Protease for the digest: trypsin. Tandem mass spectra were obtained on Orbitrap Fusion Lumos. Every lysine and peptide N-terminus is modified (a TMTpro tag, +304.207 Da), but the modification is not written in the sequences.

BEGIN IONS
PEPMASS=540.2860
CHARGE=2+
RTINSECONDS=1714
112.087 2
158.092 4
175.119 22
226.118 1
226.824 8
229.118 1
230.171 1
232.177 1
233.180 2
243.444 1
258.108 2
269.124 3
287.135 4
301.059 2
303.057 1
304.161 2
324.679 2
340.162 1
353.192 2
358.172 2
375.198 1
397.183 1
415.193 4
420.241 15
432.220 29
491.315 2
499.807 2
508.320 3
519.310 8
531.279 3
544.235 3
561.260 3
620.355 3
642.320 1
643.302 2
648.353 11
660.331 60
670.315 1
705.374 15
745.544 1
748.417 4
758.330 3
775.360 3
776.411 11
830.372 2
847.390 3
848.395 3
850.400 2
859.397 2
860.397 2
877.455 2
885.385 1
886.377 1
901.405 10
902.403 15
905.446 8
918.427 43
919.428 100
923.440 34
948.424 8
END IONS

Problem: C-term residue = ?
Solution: Arginine, R.

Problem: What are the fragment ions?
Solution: y1 at 175.119, y2 at 304.161, y3 at 375.198, y4 at 432.220, y5 at 561.260, y6 at 660.331, b1 at 420.241, b2 at 519.310, b3 at 648.353, b4 at 705.374, b5 at 776.411, b6 at 905.446, y1-NH3 at 158.092, y2-NH3 at 287.135, y3-NH3 at 358.172, y4-NH3 at 415.193, y5-NH3 at 544.235, y6-H2O at 642.320, y6-NH3 at 643.302, a2 at 491.315, a3 at 620.355, a5 at 748.417, a6 at 877.455, precursor-H2O 2+ at 531.279, VE internal at 229.118, EGA internal at 258.108, immonium R-NH3 at 112.087

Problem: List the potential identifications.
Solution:
1. DVEGAER (prob. 99%)

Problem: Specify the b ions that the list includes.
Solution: b1, b2, b3, b4, b5 and b6.

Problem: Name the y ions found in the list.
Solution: y1, y2, y3, y4, y5 and y6.

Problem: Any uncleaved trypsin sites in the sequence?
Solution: The peptide contains none.

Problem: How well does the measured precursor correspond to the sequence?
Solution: Error -0.5 ppm vs. calculated m/z 540.2862.